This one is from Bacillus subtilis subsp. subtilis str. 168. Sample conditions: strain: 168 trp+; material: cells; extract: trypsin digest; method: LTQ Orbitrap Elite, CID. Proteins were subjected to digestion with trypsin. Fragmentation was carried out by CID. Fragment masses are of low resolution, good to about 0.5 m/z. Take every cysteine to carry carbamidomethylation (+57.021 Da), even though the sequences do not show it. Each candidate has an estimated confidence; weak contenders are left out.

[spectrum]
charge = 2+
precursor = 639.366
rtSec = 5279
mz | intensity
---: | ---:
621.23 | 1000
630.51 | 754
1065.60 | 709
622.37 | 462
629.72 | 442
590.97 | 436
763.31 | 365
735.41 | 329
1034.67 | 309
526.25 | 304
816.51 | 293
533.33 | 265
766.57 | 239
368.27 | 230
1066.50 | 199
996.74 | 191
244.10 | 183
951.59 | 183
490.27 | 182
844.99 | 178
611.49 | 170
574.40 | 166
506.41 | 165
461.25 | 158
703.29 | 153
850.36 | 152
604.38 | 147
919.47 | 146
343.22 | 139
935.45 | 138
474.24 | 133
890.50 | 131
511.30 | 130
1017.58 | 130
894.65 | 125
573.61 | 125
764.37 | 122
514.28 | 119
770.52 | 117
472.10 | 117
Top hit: LVNGGAFLYVPK (confidence 99%)
PTMs: none
Formula: C62H96N14O15
Cleavages seen: 7 of 11
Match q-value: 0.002
Species: Bacillus subtilis
Cleavage: one end was not made by the enzyme
Peak labels: 244.10 is y2 | 343.22 is y3 | 506.41 is y4 | 533.33 is y10++ | 630.51 is parent-H2O++ | 766.57 is y6 | 894.65 is y8 | 935.45 is b9 | 951.59 is y9 | 1017.58 is b10-NH3 | 1034.67 is b10 | 1065.60 is y10 | 1066.50 is y10 isotope